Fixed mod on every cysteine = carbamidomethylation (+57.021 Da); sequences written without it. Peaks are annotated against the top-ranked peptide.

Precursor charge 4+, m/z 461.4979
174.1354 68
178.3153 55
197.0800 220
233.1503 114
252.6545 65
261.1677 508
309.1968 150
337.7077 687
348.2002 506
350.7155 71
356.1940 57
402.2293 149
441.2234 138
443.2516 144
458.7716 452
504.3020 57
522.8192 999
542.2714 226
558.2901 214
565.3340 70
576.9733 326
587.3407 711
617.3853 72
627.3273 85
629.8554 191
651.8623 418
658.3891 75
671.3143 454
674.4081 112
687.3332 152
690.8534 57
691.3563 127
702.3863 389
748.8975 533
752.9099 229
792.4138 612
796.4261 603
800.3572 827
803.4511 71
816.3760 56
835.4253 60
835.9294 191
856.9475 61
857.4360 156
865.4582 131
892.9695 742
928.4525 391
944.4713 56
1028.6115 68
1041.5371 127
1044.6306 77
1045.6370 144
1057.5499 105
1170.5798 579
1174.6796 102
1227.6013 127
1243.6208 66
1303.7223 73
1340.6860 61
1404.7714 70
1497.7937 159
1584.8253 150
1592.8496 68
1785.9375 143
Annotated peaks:
174.1354 → c1
252.6545 → c4^2
261.1677 → c2
309.1968 → c5^2
337.7077 → c6^2
348.2002 → c3
356.1940 → y3
402.2293 → c7^2
441.2234 → z4
458.7716 → c8^2
504.3020 → c4
522.8192 → c9^2
542.2714 → z5
558.2901 → y5
576.9733 → c15^3
587.3407 → c10^2
617.3853 → c5
651.8623 → c11^2
671.3143 → z6
674.4081 → c6
687.3332 → y6
702.3863 → c12^2
748.8975 → z13^2
752.9099 → c13^2
792.4138 → z14^2
796.4261 → c14^2
800.3572 → z7
803.4511 → c7
816.3760 → y7
835.4253 → y15-NH3^2
835.9294 → z15^2
928.4525 → z8
944.4713 → y8
1041.5371 → z9
1044.6306 → c9
1057.5499 → y9
1170.5798 → z10
1227.6013 → z11
1243.6208 → y11
1340.6860 → z12
1497.7937 → z13+H
1584.8253 → z14+H
Peptide candidates:
* RSSRIGEIKEETTSHL (0.99)
Modified residues: none; Elemental formula: C76H131N25O28; Calculated mass: 1841.9595 Da; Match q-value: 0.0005; Residues whose order the peaks leave open: none

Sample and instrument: The sample originates from Homo sapiens. Sample conditions: method: Orbitrap Fusion Lumos, chymotrypsin digest, EThcD. Cleaved with chymotrypsin. Spectra were acquired by EThcD fragmentation.